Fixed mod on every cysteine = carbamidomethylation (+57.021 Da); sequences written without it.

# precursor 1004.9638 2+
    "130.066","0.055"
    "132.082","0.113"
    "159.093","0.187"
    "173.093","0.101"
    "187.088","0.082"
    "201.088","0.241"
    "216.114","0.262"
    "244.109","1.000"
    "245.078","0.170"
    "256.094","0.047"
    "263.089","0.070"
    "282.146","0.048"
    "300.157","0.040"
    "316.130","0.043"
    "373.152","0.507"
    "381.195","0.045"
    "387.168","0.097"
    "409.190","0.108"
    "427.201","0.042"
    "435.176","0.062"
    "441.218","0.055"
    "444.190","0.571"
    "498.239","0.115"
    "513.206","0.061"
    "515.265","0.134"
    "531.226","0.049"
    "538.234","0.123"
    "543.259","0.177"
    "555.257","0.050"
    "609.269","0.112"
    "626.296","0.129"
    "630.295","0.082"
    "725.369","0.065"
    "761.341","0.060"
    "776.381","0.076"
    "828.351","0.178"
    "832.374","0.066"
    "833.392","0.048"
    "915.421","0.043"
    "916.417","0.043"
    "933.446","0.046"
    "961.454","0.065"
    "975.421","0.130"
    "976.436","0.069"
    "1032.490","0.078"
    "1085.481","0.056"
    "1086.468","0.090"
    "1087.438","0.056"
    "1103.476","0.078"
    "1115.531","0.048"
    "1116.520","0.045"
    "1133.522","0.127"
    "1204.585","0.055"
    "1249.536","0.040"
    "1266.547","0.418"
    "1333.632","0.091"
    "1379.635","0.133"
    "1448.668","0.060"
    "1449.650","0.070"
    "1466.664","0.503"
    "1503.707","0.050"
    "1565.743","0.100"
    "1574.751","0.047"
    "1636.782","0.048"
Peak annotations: 263.089 -> y_2 +ED, 435.176 -> y_4 +TA, 828.351 -> y_8, 975.421 -> y_9 +F, 1103.476 -> y_10 +Q, 1266.547 -> y_11 +Y, 1379.635 -> y_12 +I, 1466.664 -> y_13 +S, 1565.743 -> y_14 +V, 1636.782 -> y_15 +A, 976.436 -> y_17++ +WE, 244.109 -> b_2 +GW, 373.152 -> b_3 +E, 444.190 -> b_4 +A, 543.259 -> b_5 +V, 630.295 -> b_6 +S, 1503.707 -> b_13, 1574.751 -> b_14 +A, 245.078 -> y_2-H2O, 1085.481 -> y_10-H2O, 1086.468 -> y_10-NH3, 1249.536 -> y_11-NH3, 1448.668 -> y_13-H2O, 1449.650 -> y_13-NH3, 725.369 -> b_7-H2O, 216.114 -> a_2, 515.265 -> a_5, 173.093 -> int. AT, 201.088 -> int. EA, 282.146 -> int. EAV-H2O, 300.157 -> int. EAV, 316.130 -> int. WE, 387.168 -> int. WEA, 159.093 -> imm(W)
Interpretation: GWEAVSIYQFHGQATAED (confidence 0.99)
Formula: C90H125N23O30 | Precursor mass error: +8.3 ppm | Protein: E3 ubiquitin-protein ligase CBL-C (CBLC, Q9ULV8) | Species: Homo sapiens | Residues the ladder does not order: H11-Q13, T15-A16, E17-D18

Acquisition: The sample originates from Homo sapiens. Fragmentation: HCD.